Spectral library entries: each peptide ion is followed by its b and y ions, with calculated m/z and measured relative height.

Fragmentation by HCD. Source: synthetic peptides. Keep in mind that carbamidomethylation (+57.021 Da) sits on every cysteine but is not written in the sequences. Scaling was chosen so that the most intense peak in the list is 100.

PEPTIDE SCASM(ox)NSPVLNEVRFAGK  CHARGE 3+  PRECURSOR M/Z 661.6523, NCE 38
147.113 23 y1
204.134 20 y2
248.070 62 b2
275.171 7 y3
319.107 17 b3
339.208 5 y6^2
406.139 5 b4
422.240 10 y4
460.751 5 y8^2
517.293 9 y9^2
553.174 4 b5
566.827 4 y10^2
578.341 20 y5
615.354 34 y11^2
658.870 11 y12^2
667.217 5 b6
677.409 41 y6
715.891 8 y13^2
754.249 6 b7
789.409 5 y14^2
806.452 28 y7
920.495 76 y8
1033.579 79 y9
1132.647 27 y10
1229.700 100 y11
1316.732 18 y12
1430.775 12 y13

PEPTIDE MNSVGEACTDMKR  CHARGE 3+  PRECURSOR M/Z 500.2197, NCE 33
175.119 25 y1
217.631 4 y3^2
246.091 34 b2
303.214 7 y2
325.668 2 y5^2
333.123 14 b3
405.683 17 y6^2
432.191 3 b4
434.254 22 y3
441.202 40 y7^2
505.723 10 y8^2
534.234 100 y9^2
549.281 19 y4
583.768 26 y10^2
627.284 24 y11^2
650.329 40 y5
684.306 13 y12^2
810.360 41 y6
881.397 50 y7
1010.439 9 y8
1067.461 60 y9
1166.529 4 y10

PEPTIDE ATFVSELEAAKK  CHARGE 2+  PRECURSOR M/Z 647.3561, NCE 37
147.113 16 y1
173.092 30 b2
275.208 38 y2
320.160 18 b3
346.245 30 y3
417.282 42 y4
419.229 4 b4
438.245 5 y8^2
487.779 4 y9^2
546.325 22 y5
561.314 3 y10^2
659.409 26 y6
748.388 3 b7
788.451 18 y7
875.483 100 y8
974.552 35 y9
1121.620 15 y10

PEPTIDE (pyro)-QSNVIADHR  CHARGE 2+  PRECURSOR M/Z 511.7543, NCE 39
175.119 16 y1
199.071 8 b2
306.167 3 y5^2
312.178 100 y2
313.114 42 b3
412.183 11 b4
427.205 6 y3
498.242 26 y4
611.326 24 y5
710.394 2 y6

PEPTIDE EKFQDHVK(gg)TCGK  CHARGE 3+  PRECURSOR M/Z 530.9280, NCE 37
147.113 21 y1
204.134 45 y2
258.145 4 b2
354.179 3 y5^2
364.165 53 y3
393.182 2 b6^2
403.713 7 y6^2
405.213 9 b3
465.213 78 y4
472.243 37 y7^2
529.756 33 y8^2
593.785 14 y9^2
648.299 6 b5
667.320 100 y10^2
707.350 92 y5
722.836 3 b11^2
731.367 6 y11^2
785.358 5 b6
806.419 49 y6
884.426 4 b7
943.478 18 y7
1058.505 22 y8
1186.563 2 y9

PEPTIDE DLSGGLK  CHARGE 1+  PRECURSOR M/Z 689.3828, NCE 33
147.113 49 y1
229.118 27 b2
260.197 38 y2
316.150 10 b3
317.218 43 y3
373.172 2 b4
374.240 74 y4
430.193 89 b5
461.272 100 y5
543.277 16 b6
574.356 40 y6

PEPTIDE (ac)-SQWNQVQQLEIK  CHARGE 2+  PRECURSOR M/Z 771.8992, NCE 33
147.113 100 y1
258.108 38 b2
260.197 99 y2
389.239 46 y3
444.188 32 b3
502.324 57 y4
558.231 22 b4
630.382 45 y5
686.289 41 b5
758.441 95 y6
785.358 26 b6
857.509 76 y7
985.568 45 y8
1099.611 93 y9
1285.690 34 y10

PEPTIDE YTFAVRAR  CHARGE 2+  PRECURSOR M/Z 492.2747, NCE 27
175.119 100 y1
246.156 8 y2
265.118 40 b2
286.685 5 y5^2
360.219 38 y6^2
402.257 5 y3
410.743 39 y7^2
412.187 8 b3
501.326 10 y4
572.363 17 y5
719.431 31 y6
738.393 11 b6
820.479 10 y7

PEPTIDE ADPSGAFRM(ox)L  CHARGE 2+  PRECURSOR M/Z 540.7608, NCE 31
132.102 2 y1
187.071 7 b2
284.124 1 b3
428.178 1 b5
435.238 4 y3
447.729 100 y8^2
499.215 1 b6
505.242 1 y9^2
582.307 12 y4
653.344 6 y5
710.365 41 y6
797.397 64 y7
894.450 17 y8

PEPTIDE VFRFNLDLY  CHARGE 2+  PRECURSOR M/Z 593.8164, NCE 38
182.081 32 y1
247.144 1 b2
295.165 8 y2
403.245 6 b3
446.737 3 b7^2
550.314 2 b4
664.357 14 b5
777.441 6 b6
892.468 100 b7
940.489 4 y7
1005.552 4 b8
1087.557 3 y8

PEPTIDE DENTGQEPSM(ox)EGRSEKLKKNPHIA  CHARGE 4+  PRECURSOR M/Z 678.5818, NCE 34
203.139 18 y2
245.077 100 b2
340.198 10 y3
359.120 27 b3
404.245 4 y7^2
437.251 18 y4
460.167 22 b4
460.787 4 y8^2
493.291 3 y13^3
517.189 5 b5
524.835 7 y9^2
551.294 5 y5
585.317 3 y15^3
614.328 5 y16^3
646.679 90 y17^3
679.389 11 y6
689.693 26 y18^3
732.379 11 y19^3
739.434 4 y13^2
751.387 53 y20^3
785.069 25 y21^3
803.955 3 y14^2
807.484 6 y7
823.083 17 y22^3
877.473 3 y15^2
920.568 3 y8
920.989 5 y16^2
969.515 38 y17^2
1034.036 10 y18^2
1126.576 4 y20^2

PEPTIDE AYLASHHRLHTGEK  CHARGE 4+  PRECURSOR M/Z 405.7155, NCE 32
147.113 60 y1
235.108 37 b2
276.155 15 y2
333.177 27 y3
372.200 40 y9^3
401.211 42 y10^3
419.229 16 b4
420.738 18 y7^2
424.890 59 y11^3
434.225 48 y4
462.585 34 y12^3
489.267 82 y8^2
557.797 65 y9^2
571.283 21 y5
601.313 80 y10^2
636.831 100 y11^2
684.367 14 y6
693.373 32 y12^2
840.469 12 y7
977.528 34 y8